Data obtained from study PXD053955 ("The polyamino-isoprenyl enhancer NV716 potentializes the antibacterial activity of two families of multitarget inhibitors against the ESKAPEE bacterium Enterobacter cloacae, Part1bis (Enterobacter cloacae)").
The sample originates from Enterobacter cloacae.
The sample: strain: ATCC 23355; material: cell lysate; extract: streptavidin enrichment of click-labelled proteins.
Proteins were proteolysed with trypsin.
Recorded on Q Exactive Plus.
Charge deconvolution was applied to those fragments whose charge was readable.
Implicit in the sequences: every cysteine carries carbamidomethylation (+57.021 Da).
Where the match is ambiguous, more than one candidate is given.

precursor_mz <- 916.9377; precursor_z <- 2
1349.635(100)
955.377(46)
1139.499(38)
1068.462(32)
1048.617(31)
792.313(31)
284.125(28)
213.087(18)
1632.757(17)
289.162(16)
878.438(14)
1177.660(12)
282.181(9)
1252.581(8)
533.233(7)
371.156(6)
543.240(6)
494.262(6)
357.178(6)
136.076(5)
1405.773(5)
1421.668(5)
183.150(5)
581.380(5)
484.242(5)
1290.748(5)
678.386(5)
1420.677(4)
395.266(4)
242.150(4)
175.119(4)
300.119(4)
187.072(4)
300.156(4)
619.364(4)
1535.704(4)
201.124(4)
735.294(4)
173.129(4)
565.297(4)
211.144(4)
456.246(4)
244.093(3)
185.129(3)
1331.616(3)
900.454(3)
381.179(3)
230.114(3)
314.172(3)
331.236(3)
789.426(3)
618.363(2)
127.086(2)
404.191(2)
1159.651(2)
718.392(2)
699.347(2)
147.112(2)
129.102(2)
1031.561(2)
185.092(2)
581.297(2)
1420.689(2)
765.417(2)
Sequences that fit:
  LSPDAPIALYGSDEDNR, almost certain
Modified residues: none
Calculated mass: 1831.8588 Da
From protein: Sulfurtransferase (HWQ14_18430, A0A7H8UI25)
Protein positions: 93-109
Protein's organism: Enterobacter cloacae
Order not shown by the fragments: L1-S2, S12-D13
Fragment assignments: 136.076 Imm-Y, 173.129 a2, 175.119 y1, 183.150 int PI-CO, 185.092 int SP, 185.129 int IA, 187.072 int DA, 201.124 b2, 211.144 int PI, 213.087 int PD, 282.181 int API, 284.125 int PDA, 289.162 y2, 300.119 int SPD, 371.156 int SPDA, 381.179 int PDAP, 395.266 int PIAL, 404.191 y3, 456.246 a5, 484.242 b5, 494.262 int PDAPI, 533.233 y4, 565.297 int PDAPIA, 581.297 b6, 735.294 y6, 765.417 b8, 792.313 y7, 955.377 y8, 1068.462 y9, 1139.499 y10, 1252.581 y11, 1331.616 y12-H2O, 1349.635 y12, 1420.677 y13, 1421.668 y13 M+1, 1535.704 y14, 1632.757 y15